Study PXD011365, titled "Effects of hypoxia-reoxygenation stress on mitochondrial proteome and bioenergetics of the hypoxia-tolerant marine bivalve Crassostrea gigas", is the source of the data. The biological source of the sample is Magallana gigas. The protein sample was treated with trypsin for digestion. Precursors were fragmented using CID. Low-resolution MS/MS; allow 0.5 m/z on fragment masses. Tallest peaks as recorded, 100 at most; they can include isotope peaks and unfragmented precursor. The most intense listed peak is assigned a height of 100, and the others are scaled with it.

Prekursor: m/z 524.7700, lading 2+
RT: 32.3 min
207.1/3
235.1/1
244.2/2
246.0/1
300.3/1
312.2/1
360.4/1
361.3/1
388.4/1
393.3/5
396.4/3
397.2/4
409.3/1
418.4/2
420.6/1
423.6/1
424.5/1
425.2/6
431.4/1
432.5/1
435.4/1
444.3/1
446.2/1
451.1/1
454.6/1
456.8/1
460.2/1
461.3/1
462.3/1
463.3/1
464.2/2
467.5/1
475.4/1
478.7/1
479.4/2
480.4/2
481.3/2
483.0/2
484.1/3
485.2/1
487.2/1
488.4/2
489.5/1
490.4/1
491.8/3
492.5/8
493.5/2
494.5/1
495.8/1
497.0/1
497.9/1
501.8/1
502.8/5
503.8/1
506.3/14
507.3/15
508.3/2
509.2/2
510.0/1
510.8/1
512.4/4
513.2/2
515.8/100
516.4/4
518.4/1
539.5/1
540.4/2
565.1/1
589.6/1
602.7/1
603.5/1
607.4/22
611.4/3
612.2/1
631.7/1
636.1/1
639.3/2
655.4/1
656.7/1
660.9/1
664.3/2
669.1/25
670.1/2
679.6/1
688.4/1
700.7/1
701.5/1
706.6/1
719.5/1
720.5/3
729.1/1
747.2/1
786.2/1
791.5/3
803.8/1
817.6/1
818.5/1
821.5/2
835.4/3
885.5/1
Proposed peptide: QEALDVM(+15.99)VK
Estimated probability: 99%
Also possible: none close
Modifications: oxidation on M7
Chemical formula: C44H77N11O16S
Precursor neutral mass: 1047.525 Da
Fragment annotation: 393.3 (y3), 396.4 (y7(2+)), 425.2 (b4-17), 515.8 (precursor-18(2+)), 540.4 (b5-17), 607.4 (y5), 720.5 (y6), 791.5 (y7)